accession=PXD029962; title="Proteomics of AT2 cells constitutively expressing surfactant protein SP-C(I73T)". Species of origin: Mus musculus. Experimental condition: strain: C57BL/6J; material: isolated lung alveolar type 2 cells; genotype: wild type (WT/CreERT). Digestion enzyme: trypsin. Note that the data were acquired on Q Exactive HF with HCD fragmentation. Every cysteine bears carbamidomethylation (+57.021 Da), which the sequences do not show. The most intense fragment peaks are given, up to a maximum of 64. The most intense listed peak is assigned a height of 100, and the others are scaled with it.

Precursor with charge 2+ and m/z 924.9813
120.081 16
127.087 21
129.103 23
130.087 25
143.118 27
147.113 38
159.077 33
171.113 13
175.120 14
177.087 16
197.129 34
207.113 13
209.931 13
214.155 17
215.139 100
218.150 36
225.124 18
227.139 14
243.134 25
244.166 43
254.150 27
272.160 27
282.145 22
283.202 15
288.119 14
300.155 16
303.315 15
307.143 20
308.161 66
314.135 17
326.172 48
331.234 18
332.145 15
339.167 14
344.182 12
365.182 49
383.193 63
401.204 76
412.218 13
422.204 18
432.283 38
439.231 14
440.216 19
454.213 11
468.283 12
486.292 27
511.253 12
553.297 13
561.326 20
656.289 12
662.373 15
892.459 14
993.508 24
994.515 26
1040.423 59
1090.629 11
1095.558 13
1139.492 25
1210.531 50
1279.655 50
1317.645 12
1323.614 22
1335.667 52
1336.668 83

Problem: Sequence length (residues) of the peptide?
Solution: Its length is 18 residues.

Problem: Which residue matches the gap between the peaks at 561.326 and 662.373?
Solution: For a gap of 101.047, the match is threonine (T), with residue mass 101.048.

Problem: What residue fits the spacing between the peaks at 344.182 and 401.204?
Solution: With a residue mass of 57.021, glycine (G) matches the gap of 57.022.

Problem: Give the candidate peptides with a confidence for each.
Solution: EITGIGPSTTTETETIAK
Est. probability: 99%

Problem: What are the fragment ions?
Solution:
- y1-18, 129.103
- y1-17, 130.087
- y1, 147.113
- a2, 215.139
- y2, 218.150
- b2-18, 225.124
- b2, 243.134
- int. ITG-18, 254.150
- int. ITG, 272.160
- int. TTE-18, 314.135
- b3-18, 326.172
- y3, 331.234
- int. TTE, 332.145
- b3, 344.182
- b4-18, 383.193
- b4, 401.204
- y4, 432.283
- b6-18, 553.297
- y5, 561.326
- y6, 662.373
- y8, 892.459
- y9, 993.508
- y9+i, 994.515
- y13-18, 1317.645
- y13, 1335.667
- y13+i, 1336.668

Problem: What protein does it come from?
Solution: Vacuolar protein sorting-associated protein 26A (Vps26a, P40336), residues 215 to 232.

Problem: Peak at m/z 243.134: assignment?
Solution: The ion at m/z 243.134 is b2, corresponding to the first 2 residues (EI), charge 1+.